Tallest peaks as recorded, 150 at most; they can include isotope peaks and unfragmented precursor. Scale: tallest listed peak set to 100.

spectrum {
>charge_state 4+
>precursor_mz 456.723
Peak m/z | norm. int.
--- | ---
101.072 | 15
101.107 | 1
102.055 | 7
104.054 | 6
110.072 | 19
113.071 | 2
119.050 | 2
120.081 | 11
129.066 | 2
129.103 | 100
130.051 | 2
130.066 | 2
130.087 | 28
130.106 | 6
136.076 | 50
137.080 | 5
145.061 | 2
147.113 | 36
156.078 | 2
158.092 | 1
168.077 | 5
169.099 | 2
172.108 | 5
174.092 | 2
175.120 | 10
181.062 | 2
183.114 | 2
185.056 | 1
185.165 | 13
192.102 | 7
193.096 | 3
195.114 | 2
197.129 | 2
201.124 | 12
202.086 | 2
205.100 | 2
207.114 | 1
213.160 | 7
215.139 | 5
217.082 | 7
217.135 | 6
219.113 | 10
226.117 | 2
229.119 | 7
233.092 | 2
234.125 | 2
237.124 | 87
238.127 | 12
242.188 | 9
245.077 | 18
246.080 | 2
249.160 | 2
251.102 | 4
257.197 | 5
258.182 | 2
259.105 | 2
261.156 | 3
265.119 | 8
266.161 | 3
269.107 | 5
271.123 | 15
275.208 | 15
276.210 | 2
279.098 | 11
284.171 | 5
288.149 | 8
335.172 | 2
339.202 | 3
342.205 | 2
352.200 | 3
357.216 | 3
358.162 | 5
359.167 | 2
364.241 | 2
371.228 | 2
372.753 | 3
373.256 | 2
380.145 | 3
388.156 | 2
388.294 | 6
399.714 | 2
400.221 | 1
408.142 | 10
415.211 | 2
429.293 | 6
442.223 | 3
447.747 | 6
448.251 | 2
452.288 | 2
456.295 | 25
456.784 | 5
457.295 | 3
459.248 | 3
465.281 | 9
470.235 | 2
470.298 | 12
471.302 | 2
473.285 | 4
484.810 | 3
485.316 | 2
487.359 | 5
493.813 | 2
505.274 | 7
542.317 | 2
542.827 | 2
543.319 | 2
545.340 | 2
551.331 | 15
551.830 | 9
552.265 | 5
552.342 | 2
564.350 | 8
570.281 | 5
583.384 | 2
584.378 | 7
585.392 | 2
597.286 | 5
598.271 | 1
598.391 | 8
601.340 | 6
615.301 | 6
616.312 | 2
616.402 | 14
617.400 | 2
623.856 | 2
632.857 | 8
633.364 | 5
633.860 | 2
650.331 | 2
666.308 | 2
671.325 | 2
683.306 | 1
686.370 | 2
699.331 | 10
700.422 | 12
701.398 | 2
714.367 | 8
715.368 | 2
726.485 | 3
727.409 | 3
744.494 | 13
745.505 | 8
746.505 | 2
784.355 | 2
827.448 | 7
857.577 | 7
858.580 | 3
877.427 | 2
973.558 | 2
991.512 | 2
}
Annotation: 147.113 y1 +K, 284.171 y2 +H, 415.211 y3 +M, 552.265 y4 +H, 683.306 y5 +M, 784.355 y6 +T, 288.149 b2 +MR, 442.223 b4 +PG, 570.281 b5 +Q, 699.331 b6 +E, 129.103 y1-H2O, 130.087 y1-NH3, 266.161 y2-H2O, 271.123 b2-NH3, 671.325 a6, 101.072 immonium Q, 101.107 immonium K, 102.055 immonium E, 104.054 immonium M, 110.072 immonium H
Top hit: MRPGQEIDLTMHMHK
Conf.: 99%
Elemental formula: C76H126N24O22S3
Calculated monoisotopic mass: 1822.8641 Da
Matched intensity: 27%
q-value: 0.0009
Protein match: DNA-directed RNA polymerases I and III subunit RPAC1 (NCU02533, Q7SHT0)
Position in protein: 220-234
Order taken from the database: M1-R2, P3-G4, I7-L9

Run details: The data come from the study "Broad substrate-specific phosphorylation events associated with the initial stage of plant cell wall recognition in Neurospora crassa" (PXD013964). Sample organism: Neurospora crassa. Recorded for this sample: strain: FGSC 2489; genotype: wild type; medium: Vogel's salts, pre-grown on 2% sucrose; treatment: D-xylose; dose: 2 mM; time: 2 minute. The sample was digested using trypsin. Spectrometer: Q Exactive.